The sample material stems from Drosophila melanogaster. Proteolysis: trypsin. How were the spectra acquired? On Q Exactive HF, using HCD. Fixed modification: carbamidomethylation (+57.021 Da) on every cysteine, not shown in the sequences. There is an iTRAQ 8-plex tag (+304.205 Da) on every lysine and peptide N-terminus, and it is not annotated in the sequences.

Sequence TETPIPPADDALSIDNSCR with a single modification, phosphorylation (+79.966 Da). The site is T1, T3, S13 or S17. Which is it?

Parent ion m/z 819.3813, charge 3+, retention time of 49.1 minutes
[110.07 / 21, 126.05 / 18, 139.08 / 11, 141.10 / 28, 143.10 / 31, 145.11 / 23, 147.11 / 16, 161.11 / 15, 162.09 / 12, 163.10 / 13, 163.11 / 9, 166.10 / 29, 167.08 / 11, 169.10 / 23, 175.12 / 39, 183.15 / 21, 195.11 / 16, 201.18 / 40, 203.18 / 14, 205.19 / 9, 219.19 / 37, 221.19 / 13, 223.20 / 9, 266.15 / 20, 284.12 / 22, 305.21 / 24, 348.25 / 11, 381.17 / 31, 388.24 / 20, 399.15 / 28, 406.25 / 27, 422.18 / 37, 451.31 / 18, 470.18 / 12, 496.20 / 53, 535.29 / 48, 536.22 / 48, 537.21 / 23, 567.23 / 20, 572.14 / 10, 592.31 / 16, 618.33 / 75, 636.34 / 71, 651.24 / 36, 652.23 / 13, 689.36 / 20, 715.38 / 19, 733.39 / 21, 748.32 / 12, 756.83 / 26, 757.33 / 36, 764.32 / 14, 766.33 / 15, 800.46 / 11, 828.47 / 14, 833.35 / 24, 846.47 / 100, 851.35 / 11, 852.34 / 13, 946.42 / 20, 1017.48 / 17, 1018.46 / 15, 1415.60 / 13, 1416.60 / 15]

It sits on S13: TETPIPPADDALS[Phospho]IDNSCR. Placement on S13 fits y3+ at 422.18, y4+ at 536.22 and y5+ at 651.24; placement on S17 does not. Placement on S13 fits b3+ at 636.34, b4+ at 733.39 and b5+ at 846.47; placement on T3 does not. The observation of b2+ at 535.29, b3+ at 636.34 and b5+ at 846.47 is consistent with S13 and inconsistent with T1.

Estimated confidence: confident, 99%
Explained peaks: {"PA-CO internal": 141.10, "PA internal": 169.10, "y1+": 175.12, "PP internal": 195.11, "PPA internal": 266.15, "PAD internal": 284.12, "PPAD internal": 381.17, "PADD internal": 399.15, "b1+": 406.25, "y3+": 422.18, "PADDA internal": 470.18, "PPADD internal": 496.20, "b2+": 535.29, "y4+": 536.22, "PPADDA internal": 567.23, "b3-H2O+": 618.33, "b3+": 636.34, "y5+": 651.24, "b4-H2O+": 715.38, "b4+": 733.39, "y14-H3PO4++": 756.83, "y14-H3PO4++ 13C": 757.33, "y6+": 764.32, "b5-H2O+": 828.47, "y7-H3PO4+": 833.35, "b5+": 846.47, "y8-H3PO4+": 946.42, "y9-H3PO4+": 1017.48, "y13-H3PO4+": 1415.60, "y13-H3PO4+ 13C": 1416.60}